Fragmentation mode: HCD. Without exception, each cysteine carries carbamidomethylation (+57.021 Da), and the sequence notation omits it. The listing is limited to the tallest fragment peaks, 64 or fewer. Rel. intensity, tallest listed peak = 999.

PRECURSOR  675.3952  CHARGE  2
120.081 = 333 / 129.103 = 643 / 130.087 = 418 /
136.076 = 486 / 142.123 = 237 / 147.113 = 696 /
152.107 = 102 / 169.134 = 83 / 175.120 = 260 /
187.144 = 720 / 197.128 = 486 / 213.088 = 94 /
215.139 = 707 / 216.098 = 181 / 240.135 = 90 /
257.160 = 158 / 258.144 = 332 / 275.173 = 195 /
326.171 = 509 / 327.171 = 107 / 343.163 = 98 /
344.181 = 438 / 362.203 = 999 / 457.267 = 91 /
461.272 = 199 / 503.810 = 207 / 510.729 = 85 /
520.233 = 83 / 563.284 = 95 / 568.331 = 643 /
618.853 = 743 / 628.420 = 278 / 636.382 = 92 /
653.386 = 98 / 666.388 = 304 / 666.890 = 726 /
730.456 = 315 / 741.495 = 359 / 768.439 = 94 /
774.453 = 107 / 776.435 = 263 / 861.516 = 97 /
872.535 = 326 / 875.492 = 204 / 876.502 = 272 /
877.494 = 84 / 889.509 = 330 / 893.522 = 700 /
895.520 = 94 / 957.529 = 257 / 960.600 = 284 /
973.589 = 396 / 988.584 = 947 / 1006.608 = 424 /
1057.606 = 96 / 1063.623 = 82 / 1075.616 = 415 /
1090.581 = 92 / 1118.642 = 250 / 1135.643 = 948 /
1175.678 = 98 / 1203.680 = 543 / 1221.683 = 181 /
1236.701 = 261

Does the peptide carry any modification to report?
No, nothing to report.

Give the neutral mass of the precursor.
It is 1348.776 Da, since (m/z − 1.00728) × 2 gives that value.

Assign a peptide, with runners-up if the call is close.
LTEIYRIVSQK
Assignment confidence: 99%

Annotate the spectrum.
y1 +K 147.113
y2 +Q 275.173
y3 +S 362.203
y4 +V 461.272
y6 +RI 730.456
y7 +Y 893.522
y8 +I 1006.608
y8^2 503.810
y9 +E 1135.643
y9^2 568.331
y10 +T 1236.701
y10^2 618.853
b2 +LT 215.139
b3 +E 344.181
b4 +I 457.267
b6 +YR 776.435
b7 +I 889.509
b8 +V 988.584
b9 +S 1075.616
b10 +Q 1203.680
y1-H2O 129.103
y1-NH3 130.087
y2-H2O 257.160
y2-NH3 258.144
y7-NH3 876.502
b2-H2O 197.128
b3-H2O 326.171
b9-H2O 1057.606
a2 187.144
a7 861.516
a10 1175.678
prec-H2O^2 666.388
prec-NH3^2 666.890
int SQ 216.098
imm Y 136.076

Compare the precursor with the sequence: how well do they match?
By calculation the m/z is 675.3930, which means an error of +3.3 ppm.